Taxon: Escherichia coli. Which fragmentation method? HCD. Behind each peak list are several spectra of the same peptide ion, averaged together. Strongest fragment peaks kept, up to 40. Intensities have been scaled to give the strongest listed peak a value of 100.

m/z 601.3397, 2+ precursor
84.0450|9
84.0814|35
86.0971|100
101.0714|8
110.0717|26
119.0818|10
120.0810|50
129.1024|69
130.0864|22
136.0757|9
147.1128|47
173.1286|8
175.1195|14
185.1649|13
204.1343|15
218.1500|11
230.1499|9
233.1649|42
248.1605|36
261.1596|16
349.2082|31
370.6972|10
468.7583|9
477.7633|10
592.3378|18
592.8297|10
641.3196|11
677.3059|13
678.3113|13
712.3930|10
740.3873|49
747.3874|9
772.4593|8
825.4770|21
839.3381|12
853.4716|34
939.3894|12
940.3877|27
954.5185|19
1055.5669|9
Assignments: 147.1128 [y1]; 248.1605 [y2]; 349.2082 [y3]; 772.4593 [y8]; 641.3196 [b6]; 740.3873 [b7]; 370.6972 [b7++]; 853.4716 [b8]; 954.5185 [b9]; 477.7633 [b9++]; 1055.5669 [b10]; 129.1024 [y1-H2O]; 130.0864 [y1-NH3]; 230.1499 [y2-H2O]; 468.7583 [b9-H2O++]; 712.3930 [a7]; 825.4770 [a8]; 592.3378 [precursor-H2O++]; 592.8297 [precursor-NH3++]; 84.0814 [K-NH3 immonium]; 86.0971 [L/I immonium]
Assignment: C(+57.02)RLPGGVITTK
Assignment confidence: 99%
Mods: carbamidomethylation on C1
Share of listed intensity explained: 64%
Backbone bonds with an ion: 6 of 10
Source protein: Sulfite reductase [NADPH] hemoprotein beta-component (cysI, P17846)